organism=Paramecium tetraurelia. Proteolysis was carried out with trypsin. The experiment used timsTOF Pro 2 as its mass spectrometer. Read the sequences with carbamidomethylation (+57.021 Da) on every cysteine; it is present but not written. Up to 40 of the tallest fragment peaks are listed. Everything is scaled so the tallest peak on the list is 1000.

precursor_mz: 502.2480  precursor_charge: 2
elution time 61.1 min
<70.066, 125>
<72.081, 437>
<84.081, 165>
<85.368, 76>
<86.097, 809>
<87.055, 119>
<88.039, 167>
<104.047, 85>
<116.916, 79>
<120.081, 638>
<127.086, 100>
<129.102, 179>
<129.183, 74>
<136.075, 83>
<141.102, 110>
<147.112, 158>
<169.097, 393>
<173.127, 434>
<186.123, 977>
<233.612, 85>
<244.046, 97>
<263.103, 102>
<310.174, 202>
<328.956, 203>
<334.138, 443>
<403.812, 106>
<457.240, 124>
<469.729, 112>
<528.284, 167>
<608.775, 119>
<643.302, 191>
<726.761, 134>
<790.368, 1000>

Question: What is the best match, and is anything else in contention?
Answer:
* NVFDAFYK [very strong, 99%]

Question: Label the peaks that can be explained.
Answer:
imm. V 72.081
imm. K-NH3 84.081
a1 87.055
imm. D 88.039
imm. F 120.081
y1-H2O 129.102
imm. Y 136.075
y1 147.112
a2 186.123
internal FD 263.103
y2 310.174
internal FDA 334.138
y3 457.240
y4 528.284
y5 643.302
y6 790.368